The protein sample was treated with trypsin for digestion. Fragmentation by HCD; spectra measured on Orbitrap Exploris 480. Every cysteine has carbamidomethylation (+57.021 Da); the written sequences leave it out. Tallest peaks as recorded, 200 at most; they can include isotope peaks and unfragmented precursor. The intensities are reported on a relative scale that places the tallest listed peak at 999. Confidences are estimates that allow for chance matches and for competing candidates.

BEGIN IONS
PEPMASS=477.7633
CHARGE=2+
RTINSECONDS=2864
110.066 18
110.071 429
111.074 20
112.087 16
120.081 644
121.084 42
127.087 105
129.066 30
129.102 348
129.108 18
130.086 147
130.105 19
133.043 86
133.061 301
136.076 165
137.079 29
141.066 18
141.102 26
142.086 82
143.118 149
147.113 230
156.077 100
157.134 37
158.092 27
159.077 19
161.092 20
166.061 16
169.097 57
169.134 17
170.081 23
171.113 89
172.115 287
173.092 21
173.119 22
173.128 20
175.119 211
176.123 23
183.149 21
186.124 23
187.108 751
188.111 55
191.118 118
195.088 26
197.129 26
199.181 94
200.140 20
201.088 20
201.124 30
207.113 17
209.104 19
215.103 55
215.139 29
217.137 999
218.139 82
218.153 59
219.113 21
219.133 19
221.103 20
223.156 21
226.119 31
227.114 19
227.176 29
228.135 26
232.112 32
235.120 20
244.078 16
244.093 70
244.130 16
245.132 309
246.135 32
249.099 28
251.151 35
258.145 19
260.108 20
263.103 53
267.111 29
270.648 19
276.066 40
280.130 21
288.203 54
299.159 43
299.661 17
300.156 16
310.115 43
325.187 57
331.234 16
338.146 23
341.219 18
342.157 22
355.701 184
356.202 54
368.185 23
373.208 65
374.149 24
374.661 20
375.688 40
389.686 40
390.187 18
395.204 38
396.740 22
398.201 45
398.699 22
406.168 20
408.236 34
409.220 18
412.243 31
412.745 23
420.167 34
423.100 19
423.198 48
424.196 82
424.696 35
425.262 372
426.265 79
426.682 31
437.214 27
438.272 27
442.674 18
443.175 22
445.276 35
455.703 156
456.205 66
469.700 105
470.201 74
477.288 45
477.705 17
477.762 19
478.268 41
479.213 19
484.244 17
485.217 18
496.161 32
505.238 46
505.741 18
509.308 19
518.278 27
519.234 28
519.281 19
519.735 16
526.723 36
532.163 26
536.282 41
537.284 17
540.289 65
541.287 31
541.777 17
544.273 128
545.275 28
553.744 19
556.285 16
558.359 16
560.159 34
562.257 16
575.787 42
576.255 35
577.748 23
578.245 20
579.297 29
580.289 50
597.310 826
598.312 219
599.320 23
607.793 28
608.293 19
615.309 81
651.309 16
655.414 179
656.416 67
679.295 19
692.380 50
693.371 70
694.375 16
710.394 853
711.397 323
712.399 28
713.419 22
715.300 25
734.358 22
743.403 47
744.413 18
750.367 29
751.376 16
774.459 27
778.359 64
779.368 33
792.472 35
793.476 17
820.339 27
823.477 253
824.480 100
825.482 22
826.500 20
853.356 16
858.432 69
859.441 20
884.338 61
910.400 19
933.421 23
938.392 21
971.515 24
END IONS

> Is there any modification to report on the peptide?
No modification to report.

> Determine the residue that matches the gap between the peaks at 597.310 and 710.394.
gap=113.084; residue=leucine or isoleucine (L/I); residue mass=113.084

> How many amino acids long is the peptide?
8 residues.

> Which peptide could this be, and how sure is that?
1) MLIGDHIR - high

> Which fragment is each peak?
110.071 H immonium, 111.074 H immonium isotope, 112.087 R-NH3 immonium, 143.118 int. IG-CO, 158.092 y1-NH3, 171.113 int. IG, 175.119 y1, 176.123 y1 isotope, 199.181 int. LI-CO, 217.137 a2, 218.139 a2 isotope, 223.156 int. HI-CO, 227.176 int. LI, 245.132 b2, 246.135 b2 isotope, 251.151 int. HI, 270.648 y4^2, 288.203 y2, 299.159 y5^2, 299.661 y5^2 isotope, 310.115 int. GDH, 355.701 y6^2, 356.202 y6^2 isotope, 408.236 y3-NH3, 412.243 y7^2, 412.745 y7^2 isotope, 423.198 int. IGDH, 425.262 y3, 426.265 y3 isotope, 477.762 precursor^2, 540.289 y4, 541.287 y4 isotope, 579.297 y5-H2O, 580.289 y5-NH3, 597.310 y5, 598.312 y5 isotope, 599.320 y5 2nd isotope, 692.380 y6-H2O, 693.371 y6-NH3, 694.375 y6-NH3 isotope, 710.394 y6, 711.397 y6 isotope, 712.399 y6 2nd isotope, 823.477 y7, 824.480 y7 isotope, 825.482 y7 2nd isotope

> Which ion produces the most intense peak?
For m/z 217.137, the assignment is a2: the first 2 residues (ML), charge 1+, minus CO.

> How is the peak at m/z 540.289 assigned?
The ion y4 gives the peak at m/z 540.289; it corresponds to the last 4 residues (DHIR), charge 1+.

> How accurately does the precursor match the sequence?
Theory gives m/z 477.7631; the error is then +0.4 ppm.